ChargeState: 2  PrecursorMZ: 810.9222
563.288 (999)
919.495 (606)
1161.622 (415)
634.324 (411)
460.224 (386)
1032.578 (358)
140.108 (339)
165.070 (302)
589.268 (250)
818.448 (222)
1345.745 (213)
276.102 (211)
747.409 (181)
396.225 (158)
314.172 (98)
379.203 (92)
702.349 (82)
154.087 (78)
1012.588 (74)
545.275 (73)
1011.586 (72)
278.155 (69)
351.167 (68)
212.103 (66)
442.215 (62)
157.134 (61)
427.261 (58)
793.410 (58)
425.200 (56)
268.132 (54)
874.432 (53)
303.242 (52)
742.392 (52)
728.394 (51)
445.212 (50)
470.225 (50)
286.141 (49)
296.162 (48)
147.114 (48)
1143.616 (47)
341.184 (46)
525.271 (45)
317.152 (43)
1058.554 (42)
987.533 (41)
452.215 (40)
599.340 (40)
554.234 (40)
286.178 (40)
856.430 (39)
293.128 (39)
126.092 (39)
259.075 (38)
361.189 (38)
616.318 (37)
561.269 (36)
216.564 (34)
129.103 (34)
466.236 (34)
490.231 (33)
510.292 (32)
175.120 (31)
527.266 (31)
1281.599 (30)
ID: M(ox)QK(prop)EITALAPSTMK
How sure: 90%
Molecular formula: C69H121N17O23S2 | Calculated mass: 1619.8263 Da | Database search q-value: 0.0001 | Measured neutral mass: 1619.830 Da | Order not shown by the fragments: M1-Q2
What each peak is: y1 147.114; y2 278.155; y3 379.203; y4 466.236; y5 563.288; y6 634.324; y7 747.409; y8 818.448; y9 919.495; y10 1032.578; y11 1161.622; y12 1345.745; b2 276.102; b3 460.224; b4 589.268; b5 702.349; b7 874.432; b9 1058.554; y1-H2O 129.103; y3-H2O 361.189; y5-H2O 545.275; y6-H2O 616.318; y11-H2O 1143.616; y13-H2O++ 728.394; b2-CH4SO 212.103; b2-NH3 259.075; b3-CH4SO 396.225; b3-H2O 442.215; b4-CH4SO 525.271; b7-H2O 856.430; a4 561.269; internal-PST-H2O 268.132; internal-PST 286.141; internal-ITA 286.178; internal-K(prop)E-H2O 296.162; internal-K(prop)E 314.172

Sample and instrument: Sample species: Homo sapiens. The study asks how pediatric glioma histone H3.3 mutations (K27M, G34R, G34V) affect histone modifications alongside aberrant DNA repair. U2OS cells expressing SNAP-tagged wild-type or mutant H3.3 were extracted, and histone bands were profiled for post-translational modifications by label-free LC-MS/MS, with solvent blanks included. Recorded for this sample: strain: U2OS; material: cells (histone gel bands from total extract). Digestion: trypsin. Mass spectrometer: Q Exactive HF. Fragmentation method: HCD.